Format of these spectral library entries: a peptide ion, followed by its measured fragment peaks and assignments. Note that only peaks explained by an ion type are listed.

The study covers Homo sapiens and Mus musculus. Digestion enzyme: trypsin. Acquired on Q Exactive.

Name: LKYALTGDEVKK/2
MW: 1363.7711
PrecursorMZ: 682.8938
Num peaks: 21
129.102 999 y1-H2O
130.086 40 y1-NH3
136.075 55 Y immonium
147.112 68 y1
235.107 31 int YA
242.186 227 b2
275.207 66 y2
374.274 40 y3
405.249 104 b3
476.286 56 b4
503.319 44 y4
562.304 37 y10++
589.370 28 b5
626.351 115 y11++
675.366 72 y6
776.413 169 y7
889.497 139 y8
960.535 190 y9
1090.573 28 b10
1105.586 34 y10-H2O
1123.597 491 y10
Reliability: very strong, 99%

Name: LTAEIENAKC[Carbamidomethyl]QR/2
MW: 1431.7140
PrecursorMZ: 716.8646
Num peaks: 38
173.092 112 int TA
175.118 144 y1
187.144 293 a2
197.128 338 b2-H2O
201.087 221 int AE
215.139 330 b2
243.133 74 int EI
268.165 405 b3-H2O
286.176 96 b3
302.134 193 int TAE
303.178 90 y2
314.170 105 int AEI
387.223 154 a4
397.206 106 b4-H2O
415.218 513 b4
453.215 89 y7++
463.207 344 y3
500.308 83 a5
509.758 288 y8++
528.302 58 b5
565.272 85 y9-H2O++
574.279 234 y9++
591.302 283 y4
609.797 723 y10++
660.321 482 y11++
662.340 257 y5
707.859 163 prec-H2O++
708.354 209 prec-NH3++
759.352 114 y6-NH3
776.381 582 y6
887.418 55 y7-H2O
888.396 158 y7-NH3
905.424 999 y7
1001.482 73 y8-NH3
1018.508 563 y8
1147.550 258 y9
1201.561 57 y10-NH3
1218.588 417 y10
Reliability: very strong, 99%

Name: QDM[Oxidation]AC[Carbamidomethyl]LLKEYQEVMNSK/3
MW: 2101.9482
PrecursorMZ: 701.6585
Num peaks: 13
147.112 364 y1
234.144 406 y2
348.190 330 y3
374.100 999 b3-NH3
479.227 500 y4
578.297 381 y5
628.304 359 y10++
690.322 284 y6-NH3
707.339 644 y6
821.405 399 y13++
835.401 460 y7
998.458 398 y8
1127.504 498 y9
Reliability: very strong, 99%